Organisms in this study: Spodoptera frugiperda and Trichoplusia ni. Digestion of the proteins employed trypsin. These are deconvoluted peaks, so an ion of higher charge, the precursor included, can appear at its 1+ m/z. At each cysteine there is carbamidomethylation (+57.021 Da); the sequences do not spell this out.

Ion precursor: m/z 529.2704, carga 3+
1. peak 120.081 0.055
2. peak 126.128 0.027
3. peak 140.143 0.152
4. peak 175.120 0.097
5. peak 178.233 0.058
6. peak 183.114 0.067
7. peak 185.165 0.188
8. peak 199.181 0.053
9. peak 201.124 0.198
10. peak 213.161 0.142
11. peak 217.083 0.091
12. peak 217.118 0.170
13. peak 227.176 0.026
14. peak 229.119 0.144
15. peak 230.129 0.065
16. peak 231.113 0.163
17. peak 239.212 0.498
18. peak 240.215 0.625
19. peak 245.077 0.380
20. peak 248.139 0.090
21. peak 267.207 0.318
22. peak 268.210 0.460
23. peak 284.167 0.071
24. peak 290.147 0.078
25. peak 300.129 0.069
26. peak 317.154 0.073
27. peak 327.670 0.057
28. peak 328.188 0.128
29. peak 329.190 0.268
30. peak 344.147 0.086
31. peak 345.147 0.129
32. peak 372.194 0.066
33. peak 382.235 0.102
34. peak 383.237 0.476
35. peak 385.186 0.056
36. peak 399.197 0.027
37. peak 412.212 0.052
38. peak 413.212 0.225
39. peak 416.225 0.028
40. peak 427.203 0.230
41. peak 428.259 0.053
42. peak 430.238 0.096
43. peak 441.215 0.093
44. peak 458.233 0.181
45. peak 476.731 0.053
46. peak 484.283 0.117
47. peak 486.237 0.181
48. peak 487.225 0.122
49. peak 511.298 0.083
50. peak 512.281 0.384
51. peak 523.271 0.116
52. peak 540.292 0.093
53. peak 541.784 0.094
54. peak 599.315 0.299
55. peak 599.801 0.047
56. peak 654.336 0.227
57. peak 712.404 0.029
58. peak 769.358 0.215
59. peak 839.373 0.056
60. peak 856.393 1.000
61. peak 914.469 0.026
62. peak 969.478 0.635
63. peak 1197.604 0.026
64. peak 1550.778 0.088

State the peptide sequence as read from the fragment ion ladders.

At charge 3+, a precursor m/z of 529.2704 gives a neutral mass of 1584.789 Da.

The y series goes from the C-terminus, and its starting value is water plus a proton (19.018):
y1 175.120: +156.102 = R
y2 290.147: +115.027 = D
y3 427.203: +137.056 = H
y4 540.292: +113.089 = L/I
y5 654.336: +114.044 = N
y6 769.358: +115.022 = D
y7 856.393: +87.035 = S
y8 969.478: +113.085 = L/I
y10 1197.604: +228.126 = a gap (could be D + L/I, or E + V, in either order)
Delta mass, final y ion to intact peptide (MH+): 388.19 = residues left unassigned

Sequence with mass gaps: [388.19 Da][228.126 Da]LSDNLHDR. L = Leu or Ile.

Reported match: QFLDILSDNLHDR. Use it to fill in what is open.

QFL weighs 388.211, for the gap of 388.19.
DI weighs 228.111, for the gap of 228.126.
Total: 1584.790 Da calculated, 1584.789 Da from the precursor.

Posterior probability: 0.99
Labelled peaks: 856.393 = y7, 969.478 = y8, 599.315 = b5-H2O, 427.203 = y3, 654.336 = y5, 769.358 = y6, 486.237 = b4-H2O, 487.225 = b4-NH3, 523.271 = parent-H2O^3+, 175.120 = y1, 541.784 = y9^2+, 540.292 = y4, 248.139 = a2, 290.147 = y2, 372.194 = b3-NH3, 327.670 = y5^2+, 385.186 = y6^2+, 839.373 = y7-NH3, 120.081 = Imm-F, 476.731 = y8-NH3^2+, 712.404 = b6-H2O, 914.469 = b8-H2O, 1197.604 = y10